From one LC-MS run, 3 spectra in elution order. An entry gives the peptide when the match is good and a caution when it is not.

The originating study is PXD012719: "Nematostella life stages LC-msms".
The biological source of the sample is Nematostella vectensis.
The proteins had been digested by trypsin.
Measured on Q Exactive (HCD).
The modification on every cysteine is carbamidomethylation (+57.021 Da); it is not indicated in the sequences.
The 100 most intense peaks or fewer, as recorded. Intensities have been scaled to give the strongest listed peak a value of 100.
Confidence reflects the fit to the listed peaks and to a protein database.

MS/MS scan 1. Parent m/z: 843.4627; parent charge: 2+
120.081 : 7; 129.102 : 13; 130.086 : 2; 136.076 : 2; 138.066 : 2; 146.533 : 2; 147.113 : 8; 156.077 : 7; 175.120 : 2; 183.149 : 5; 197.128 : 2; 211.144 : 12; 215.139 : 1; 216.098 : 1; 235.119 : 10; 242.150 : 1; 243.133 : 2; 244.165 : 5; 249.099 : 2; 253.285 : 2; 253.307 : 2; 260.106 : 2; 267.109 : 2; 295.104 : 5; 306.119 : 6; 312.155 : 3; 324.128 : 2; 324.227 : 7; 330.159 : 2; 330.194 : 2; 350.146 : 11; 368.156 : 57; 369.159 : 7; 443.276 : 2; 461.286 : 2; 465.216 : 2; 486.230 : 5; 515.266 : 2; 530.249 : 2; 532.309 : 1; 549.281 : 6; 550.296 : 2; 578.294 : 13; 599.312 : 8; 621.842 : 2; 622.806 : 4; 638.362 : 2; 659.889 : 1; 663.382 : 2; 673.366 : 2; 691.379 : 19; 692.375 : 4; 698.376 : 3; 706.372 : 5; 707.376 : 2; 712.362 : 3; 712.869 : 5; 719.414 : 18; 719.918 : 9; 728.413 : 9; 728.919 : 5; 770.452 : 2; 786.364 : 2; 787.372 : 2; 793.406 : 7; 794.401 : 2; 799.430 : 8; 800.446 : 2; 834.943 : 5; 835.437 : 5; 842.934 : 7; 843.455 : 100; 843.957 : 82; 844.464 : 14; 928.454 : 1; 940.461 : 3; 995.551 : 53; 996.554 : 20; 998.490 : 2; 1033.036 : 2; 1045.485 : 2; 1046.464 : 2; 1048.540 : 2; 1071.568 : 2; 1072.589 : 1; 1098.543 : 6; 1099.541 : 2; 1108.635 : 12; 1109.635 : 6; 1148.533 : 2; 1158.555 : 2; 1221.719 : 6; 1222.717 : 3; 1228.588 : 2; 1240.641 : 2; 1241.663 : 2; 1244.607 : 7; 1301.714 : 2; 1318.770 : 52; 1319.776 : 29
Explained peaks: y1 +K 147.113, y5 486.230, y6 +I 599.312, y7 +V 698.376, y8 +T 799.430, y10 +PV 995.551, y11 +L 1108.635, y12 +L 1221.719, y13 +P 1318.770, y13++ 659.889, y14++ +H 728.413, b3 +TEH 368.156, b5 +PL 578.294, b6 +L 691.379, y1-H2O 129.102, y1-NH3 130.086, y14-H2O++ 719.414, b3-H2O 350.146, b6-H2O 673.366, a5 550.296, a6 663.382, p-NH3++ 834.943, internal PL-CO 183.149, internal PV 197.128, internal PL 211.144, internal HP 235.119, internal EH-H2O 249.099, internal EH 267.109, internal PLL 324.227, internal HPLL 461.286, b3 isotope 369.159, y14-H2O++ isotope 719.918, y14++ isotope 728.919, y10 isotope 996.554, y11 isotope 1109.635, y12 isotope 1222.717, y13 isotope 1319.776
Possible identities:
1) TEHPLLPVTVIN[-17.0265]GGQK - 0.60
2) TEHPLLPVTVINGGQ[-17.0265]K - 0.15
The fragments leave the site open.
Measured neutral mass: 1684.911 Da

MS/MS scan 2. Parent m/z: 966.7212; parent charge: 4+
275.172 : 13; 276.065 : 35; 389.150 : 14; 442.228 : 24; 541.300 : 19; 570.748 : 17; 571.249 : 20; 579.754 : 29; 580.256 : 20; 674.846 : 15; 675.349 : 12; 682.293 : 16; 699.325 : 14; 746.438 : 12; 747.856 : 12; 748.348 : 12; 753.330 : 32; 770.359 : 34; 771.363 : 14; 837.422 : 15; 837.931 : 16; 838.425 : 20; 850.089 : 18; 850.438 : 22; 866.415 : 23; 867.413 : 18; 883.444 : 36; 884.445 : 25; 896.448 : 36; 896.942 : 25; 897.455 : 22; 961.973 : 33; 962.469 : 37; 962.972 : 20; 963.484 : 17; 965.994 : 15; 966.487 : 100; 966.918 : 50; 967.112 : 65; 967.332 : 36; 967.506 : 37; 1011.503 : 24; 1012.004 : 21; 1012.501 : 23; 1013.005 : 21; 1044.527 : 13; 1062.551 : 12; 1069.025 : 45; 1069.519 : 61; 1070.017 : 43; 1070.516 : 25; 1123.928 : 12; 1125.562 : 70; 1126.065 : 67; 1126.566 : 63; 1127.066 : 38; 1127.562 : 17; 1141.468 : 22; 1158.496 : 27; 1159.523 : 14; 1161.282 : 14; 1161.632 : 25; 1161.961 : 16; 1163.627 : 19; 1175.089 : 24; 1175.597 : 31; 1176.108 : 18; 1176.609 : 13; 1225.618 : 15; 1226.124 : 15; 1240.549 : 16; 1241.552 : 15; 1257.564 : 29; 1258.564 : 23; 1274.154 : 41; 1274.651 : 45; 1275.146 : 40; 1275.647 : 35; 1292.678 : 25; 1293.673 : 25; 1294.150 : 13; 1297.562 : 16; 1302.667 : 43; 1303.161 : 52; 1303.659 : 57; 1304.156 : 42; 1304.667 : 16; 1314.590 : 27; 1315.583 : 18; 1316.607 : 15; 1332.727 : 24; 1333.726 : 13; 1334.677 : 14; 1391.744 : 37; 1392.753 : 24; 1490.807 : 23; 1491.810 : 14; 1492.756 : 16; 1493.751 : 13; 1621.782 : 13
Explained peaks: y2 +QK 275.172, y7 746.438, y12 1332.727, y13 +C 1492.756, y14 +E 1621.782, y16++ +GL 896.448, y17++ +M 961.973, y18++ +V 1011.503, y19++ +D 1069.025, y20++ +L 1125.562, y21++ +V 1175.089, y22++ +T 1225.618, y23++ +P 1274.154, y24++ +G 1302.667, b6 699.325, b7 +A 770.359, b8 +L 883.444, b8++ 442.228, b10 +CD 1158.496, b10++ 579.754, b11 +V 1257.564, b12 +G 1314.590, y24-NH3++ 1294.150, b6-NH3 682.293, b7-NH3 753.330, b8-NH3 866.415, b10-NH3 1141.468, b10-H2O++ 570.748, b10-NH3++ 571.249, b11-NH3 1240.549, b12-NH3 1297.562, b14-H2O++ 747.856, b14-NH3++ 748.348, internal CD 276.065, internal LCD 389.150, b10++ isotope 580.256, b7 isotope 771.363, b8-NH3 isotope 867.413, b8 isotope 884.445, y16++ isotope 896.942, y17++ isotope 962.469, y17++ 2nd isotope 962.972, y18++ isotope 1012.004, y18++ 2nd isotope 1012.501, y18++ 3rd isotope 1013.005, y19++ isotope 1069.519, y19++ 2nd isotope 1070.017, y19++ 3rd isotope 1070.516, y20++ isotope 1126.065, y20++ 2nd isotope 1126.566, y20++ 3rd isotope 1127.066, y21++ isotope 1175.597, y21++ 2nd isotope 1176.108, y21++ 3rd isotope 1176.609, y22++ isotope 1226.124, b11-NH3 isotope 1241.552, b11 isotope 1258.564, y23++ isotope 1274.651, y23++ 2nd isotope 1275.146, y23++ 3rd isotope 1275.647, y24++ isotope 1303.161, y24++ 2nd isotope 1303.659, y24++ 3rd isotope 1304.156, b12 isotope 1315.583, y12 isotope 1333.726, y13 isotope 1493.751
Possible identities:
1) QFTHNAALCDVGPTVLDVMGLECPKEMTGTSLLQK at M+3 - 0.99
Molecular formula: C165H270N44O54S4; Cleavages seen: 18 of 34; Measured neutral mass: 3862.856 Da (M+3 peak)

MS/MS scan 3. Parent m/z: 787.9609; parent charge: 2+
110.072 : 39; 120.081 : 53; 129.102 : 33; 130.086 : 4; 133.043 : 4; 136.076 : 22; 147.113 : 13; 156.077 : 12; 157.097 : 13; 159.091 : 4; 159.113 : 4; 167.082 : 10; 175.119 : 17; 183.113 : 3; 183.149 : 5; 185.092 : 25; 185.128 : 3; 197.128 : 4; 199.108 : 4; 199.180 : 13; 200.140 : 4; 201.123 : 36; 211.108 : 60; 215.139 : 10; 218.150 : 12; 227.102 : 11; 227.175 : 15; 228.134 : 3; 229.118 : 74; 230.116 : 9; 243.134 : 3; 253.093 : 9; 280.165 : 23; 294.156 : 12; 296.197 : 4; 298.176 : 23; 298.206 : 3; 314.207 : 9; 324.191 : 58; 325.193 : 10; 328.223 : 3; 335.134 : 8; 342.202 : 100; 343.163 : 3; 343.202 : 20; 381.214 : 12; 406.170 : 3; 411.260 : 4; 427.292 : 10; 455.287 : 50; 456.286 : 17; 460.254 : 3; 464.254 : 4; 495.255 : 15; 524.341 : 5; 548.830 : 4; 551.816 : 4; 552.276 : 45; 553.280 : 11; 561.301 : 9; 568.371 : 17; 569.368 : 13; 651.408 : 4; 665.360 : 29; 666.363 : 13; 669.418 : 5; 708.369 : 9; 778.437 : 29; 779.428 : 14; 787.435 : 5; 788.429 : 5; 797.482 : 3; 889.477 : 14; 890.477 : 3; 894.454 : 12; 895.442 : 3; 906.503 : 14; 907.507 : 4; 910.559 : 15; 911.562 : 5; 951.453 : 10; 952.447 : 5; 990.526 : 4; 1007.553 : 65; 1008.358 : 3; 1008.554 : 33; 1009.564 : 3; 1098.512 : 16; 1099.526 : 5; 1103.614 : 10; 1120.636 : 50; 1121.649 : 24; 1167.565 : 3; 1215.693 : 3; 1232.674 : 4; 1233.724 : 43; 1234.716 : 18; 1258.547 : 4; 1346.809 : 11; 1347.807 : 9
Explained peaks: y1 +K 147.113, y2 +A 218.150, y3 +Y 381.214, y4 +N 495.255, y5 +G 552.276, y6 +I 665.360, y7 +L 778.437, y8 +Q 906.503, y9 +T 1007.553, y10 +L 1120.636, y11 +I 1233.724, y12 +I 1346.809, b2 +[+26.0157]-TT 229.118, b3 +I 342.202, b4 +I 455.287, b5 +L 568.371, b6 +T 669.418, b7 +Q 797.482, b8 +L 910.559, y1-H2O 129.102, y1-NH3 130.086, y2-H2O 200.140, y8-NH3 889.477, y9-NH3 990.526, y10-NH3 1103.614, y10-H2O++ 551.816, b2-H2O 211.108, b3-H2O 324.191, b6-H2O 651.408, a2 201.123, a3 314.207, a4 427.292, internal TI-H2O 197.128, internal II-CO 199.180, internal TI 215.139, internal II 227.175, internal TII 328.223, internal GNY 335.134, internal GNYA 406.170, Y immonium 136.076, b3-H2O isotope 325.193, b3 isotope 343.202, b4 isotope 456.286, y5 isotope 553.280, y6 isotope 666.363, y8-NH3 isotope 890.477, y8 isotope 907.507, b8 isotope 911.562, y9 isotope 1008.554, y9 2nd isotope 1009.564, y10 isotope 1121.649, y12 isotope 1347.807
Possible identities:
1) [+26.0157]-TTIILTQLIGNYAK - 0.90
Cleavages seen: 12 of 13; Measured neutral mass: 1573.907 Da